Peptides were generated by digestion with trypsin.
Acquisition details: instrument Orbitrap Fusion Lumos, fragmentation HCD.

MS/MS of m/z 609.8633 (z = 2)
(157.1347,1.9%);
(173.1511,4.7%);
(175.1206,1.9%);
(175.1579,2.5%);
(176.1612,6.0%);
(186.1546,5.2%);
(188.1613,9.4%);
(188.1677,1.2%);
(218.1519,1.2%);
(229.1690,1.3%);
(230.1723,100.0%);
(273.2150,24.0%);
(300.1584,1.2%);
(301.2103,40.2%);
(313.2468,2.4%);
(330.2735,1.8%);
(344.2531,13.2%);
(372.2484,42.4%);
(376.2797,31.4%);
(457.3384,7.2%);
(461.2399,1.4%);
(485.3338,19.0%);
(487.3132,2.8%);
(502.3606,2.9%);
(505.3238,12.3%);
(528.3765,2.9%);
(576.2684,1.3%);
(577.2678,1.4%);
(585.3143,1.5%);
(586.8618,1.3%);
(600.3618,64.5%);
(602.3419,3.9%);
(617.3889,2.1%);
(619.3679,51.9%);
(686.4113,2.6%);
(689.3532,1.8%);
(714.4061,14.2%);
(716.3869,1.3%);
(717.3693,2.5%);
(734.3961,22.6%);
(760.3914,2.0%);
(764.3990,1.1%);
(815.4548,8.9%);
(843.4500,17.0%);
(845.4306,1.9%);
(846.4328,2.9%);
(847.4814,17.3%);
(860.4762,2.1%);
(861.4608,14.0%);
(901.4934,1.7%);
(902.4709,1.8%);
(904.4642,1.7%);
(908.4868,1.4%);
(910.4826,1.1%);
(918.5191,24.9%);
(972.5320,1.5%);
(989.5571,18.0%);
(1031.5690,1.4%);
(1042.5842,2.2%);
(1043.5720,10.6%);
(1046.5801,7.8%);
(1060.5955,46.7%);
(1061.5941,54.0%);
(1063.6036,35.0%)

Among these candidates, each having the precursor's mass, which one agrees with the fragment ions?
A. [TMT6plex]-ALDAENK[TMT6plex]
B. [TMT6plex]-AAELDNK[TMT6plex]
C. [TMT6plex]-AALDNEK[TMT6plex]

C - [TMT6plex]-AALDNEK[TMT6plex]. The b and y ion matches total 6 for A, 6 for B and 12 for C.

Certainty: high, 99%
Peak identities: 376.2797 [y1]; 505.3238 [y2]; 619.3679 [y3]; 734.3961 [y4]; 847.4814 [y5]; 918.5191 [y6]; 301.2103 [b1]; 372.2484 [b2]; 485.3338 [b3]; 600.3618 [b4]; 714.4061 [b5]; 843.4500 [b6]; 487.3132 [y2-H2O]; 602.3419 [y3-NH3]; 716.3869 [y4-H2O]; 717.3693 [y4-NH3]; 901.4934 [y6-NH3]; 273.2150 [a1]; 344.2531 [a2]; 457.3384 [a3]; 686.4113 [a5]; 815.4548 [a6]; 300.1584 [internal ALD]; 230.1723 [whole tag]